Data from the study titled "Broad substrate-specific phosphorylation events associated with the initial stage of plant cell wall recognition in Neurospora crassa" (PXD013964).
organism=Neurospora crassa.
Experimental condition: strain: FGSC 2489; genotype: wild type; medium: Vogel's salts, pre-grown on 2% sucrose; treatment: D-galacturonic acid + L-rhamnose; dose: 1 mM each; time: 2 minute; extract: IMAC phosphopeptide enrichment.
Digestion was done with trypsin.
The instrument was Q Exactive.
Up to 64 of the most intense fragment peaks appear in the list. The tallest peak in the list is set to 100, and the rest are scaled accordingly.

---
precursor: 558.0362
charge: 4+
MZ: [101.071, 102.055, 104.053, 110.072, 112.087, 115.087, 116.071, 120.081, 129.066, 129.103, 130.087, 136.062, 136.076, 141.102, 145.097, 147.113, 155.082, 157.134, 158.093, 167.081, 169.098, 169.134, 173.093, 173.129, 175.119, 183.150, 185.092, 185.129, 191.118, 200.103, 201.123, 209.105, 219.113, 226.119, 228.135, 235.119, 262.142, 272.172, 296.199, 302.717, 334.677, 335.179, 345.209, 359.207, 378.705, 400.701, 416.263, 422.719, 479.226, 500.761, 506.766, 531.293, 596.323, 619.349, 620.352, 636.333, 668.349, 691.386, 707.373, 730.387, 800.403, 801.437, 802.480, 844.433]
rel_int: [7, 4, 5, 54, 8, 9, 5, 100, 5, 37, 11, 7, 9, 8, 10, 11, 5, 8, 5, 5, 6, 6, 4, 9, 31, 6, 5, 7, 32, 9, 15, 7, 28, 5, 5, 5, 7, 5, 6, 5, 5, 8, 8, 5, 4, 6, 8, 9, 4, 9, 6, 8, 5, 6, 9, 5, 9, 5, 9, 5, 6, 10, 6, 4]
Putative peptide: FAAPSRPLS(ph)PLPAHALFNDK (85%); other (15%)
Mods: phosphorylation on S9; Molecular formula: C100H154N27O29P; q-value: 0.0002; Neutral mass: 2228.116 Da; Stretches of unproven order: F1-A2, A3-R6, P7-L11, P12-A13, L16-N18
Fragment assignments: immonium H = 110.072 | immonium R-NH3 = 112.087 | immonium F = 120.081 | y1-H2O = 129.103 | y1-NH3 = 130.087 | int(AP-CO) = 141.102 | y1 = 147.113 | int(AL-CO) = 157.134 | int(PS-H2O) = 167.081 | int(AP) = 169.098 | int(PS) = 185.092 | int(AL) = 185.129 | a2 = 191.118 | int(AH) = 209.105 | b2 = 219.113 | y2 = 262.142 | y7++ = 422.719 | y9++ = 506.766 | y5 = 636.333 | y6 = 707.373 | y14++ = 800.403 | y7 = 844.433